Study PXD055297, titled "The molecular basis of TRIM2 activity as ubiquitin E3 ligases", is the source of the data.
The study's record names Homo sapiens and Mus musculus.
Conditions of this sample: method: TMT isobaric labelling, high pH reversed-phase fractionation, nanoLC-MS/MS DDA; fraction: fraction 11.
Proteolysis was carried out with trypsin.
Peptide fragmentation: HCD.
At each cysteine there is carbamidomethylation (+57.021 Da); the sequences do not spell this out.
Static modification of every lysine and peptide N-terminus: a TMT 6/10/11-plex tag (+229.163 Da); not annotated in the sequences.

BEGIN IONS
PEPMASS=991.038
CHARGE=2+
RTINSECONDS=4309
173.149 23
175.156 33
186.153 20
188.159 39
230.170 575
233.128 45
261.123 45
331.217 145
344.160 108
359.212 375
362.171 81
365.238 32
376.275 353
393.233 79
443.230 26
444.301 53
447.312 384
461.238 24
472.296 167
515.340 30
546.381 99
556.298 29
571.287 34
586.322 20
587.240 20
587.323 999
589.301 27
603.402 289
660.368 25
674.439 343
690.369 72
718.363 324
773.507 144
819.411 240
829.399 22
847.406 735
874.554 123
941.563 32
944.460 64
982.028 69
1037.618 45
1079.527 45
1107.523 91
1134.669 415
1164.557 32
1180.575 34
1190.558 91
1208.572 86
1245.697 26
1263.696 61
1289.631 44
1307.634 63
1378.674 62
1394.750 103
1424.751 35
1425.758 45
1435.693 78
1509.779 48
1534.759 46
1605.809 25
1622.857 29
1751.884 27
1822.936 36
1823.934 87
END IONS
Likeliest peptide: ELDMEPYTVAGVAK
Probability correct: 99%
Also possible: none in contention
Theoretical neutral mass: 1980.0644 Da
Share of listed intensity explained: 90%
Backbone bonds with an ion: 13 of 13
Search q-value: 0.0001
Neutral mass: 1980.061 Da
Order not shown by the fragments: none
Marked peaks:
376.275	y1
447.312	y2
546.381	y3
603.402	y4
674.439	y5
773.507	y6
874.554	y7
1037.618	y8
1134.669	y9
1394.750	y11
1509.779	y12
1622.857	y13
359.212	b1
472.296	b2
587.323	b3
718.363	b4
847.406	b5
944.460	b6
1107.523	b7
1208.572	b8
1307.634	b9
1378.674	b10
1435.693	b11
1534.759	b12
1605.809	b13
1245.697	y10-H2O
829.399	b5-H2O
1190.558	b8-H2O
1289.631	b9-H2O
331.217	a1
444.301	a2
690.369	a4
819.411	a5
1079.527	a7
1180.575	a8
982.028	precursor-H2O²⁺
233.128	int PY-CO
261.123	int PY
344.160	int PYT-H2O
362.171	int PYT
461.238	int PYTV
589.301	int PYTVAG
230.170	intact tag